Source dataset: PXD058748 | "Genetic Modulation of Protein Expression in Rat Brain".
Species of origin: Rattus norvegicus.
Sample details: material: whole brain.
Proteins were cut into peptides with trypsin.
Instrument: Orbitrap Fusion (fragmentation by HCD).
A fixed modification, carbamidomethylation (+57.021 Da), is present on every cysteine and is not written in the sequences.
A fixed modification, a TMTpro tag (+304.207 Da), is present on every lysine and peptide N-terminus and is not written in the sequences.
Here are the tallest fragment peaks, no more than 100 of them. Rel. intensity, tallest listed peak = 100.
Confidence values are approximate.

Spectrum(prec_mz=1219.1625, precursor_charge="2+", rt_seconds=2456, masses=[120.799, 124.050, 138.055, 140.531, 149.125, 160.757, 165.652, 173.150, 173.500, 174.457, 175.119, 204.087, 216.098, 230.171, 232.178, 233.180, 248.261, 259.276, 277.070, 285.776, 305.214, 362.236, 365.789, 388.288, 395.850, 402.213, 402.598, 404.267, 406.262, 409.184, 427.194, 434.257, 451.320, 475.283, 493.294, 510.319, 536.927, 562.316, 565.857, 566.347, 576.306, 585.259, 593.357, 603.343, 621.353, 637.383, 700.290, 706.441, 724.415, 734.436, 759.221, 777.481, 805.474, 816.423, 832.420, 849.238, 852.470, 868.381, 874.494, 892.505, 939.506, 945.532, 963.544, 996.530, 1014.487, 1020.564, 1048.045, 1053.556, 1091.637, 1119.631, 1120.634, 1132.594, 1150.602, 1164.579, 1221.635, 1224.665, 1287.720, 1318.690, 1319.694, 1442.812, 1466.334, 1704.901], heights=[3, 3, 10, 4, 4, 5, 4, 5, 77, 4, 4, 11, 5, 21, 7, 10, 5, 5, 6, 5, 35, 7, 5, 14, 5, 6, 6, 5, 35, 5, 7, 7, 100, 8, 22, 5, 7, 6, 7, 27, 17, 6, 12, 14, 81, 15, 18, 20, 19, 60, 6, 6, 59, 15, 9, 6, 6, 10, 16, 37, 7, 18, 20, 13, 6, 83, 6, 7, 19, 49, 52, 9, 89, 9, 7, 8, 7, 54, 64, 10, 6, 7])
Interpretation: TSQIASAGVPAPGGSQSADK
Certainty: 0.99
Modifications: only the fixed ones
Theoretical neutral mass: 2436.3106 Da
Mass error: -0.0 ppm
Backbone bonds with an ion: 19 of 19
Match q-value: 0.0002
Precursor neutral mass: 2436.310 Da
Residues whose order the peaks leave open: none
Peak assignments:
y1: 451.320
y2: 566.347
y3: 637.383
y4: 724.415
y5: 852.470
y6: 939.506
y7: 996.530
y8: 1053.556
y9: 1150.602
y10: 1221.635
y11: 1318.690
b1: 406.262
b2: 493.294
b3: 621.353
b4: 734.436
b5: 805.474
b6: 892.505
b7: 963.544
b8: 1020.564
b9: 1119.631
b11: 1287.720
y9-H2O: 1132.594
b2-H2O: 475.283
b3-H2O: 603.343
b6-H2O: 874.494
b7-H2O: 945.532
a3: 593.357
a4: 706.441
a5: 777.481
a9: 1091.637
int(SQ): 216.098
int(PGGSQ): 427.194
whole tag: 305.214
b9 isotope: 1120.634
y11 isotope: 1319.694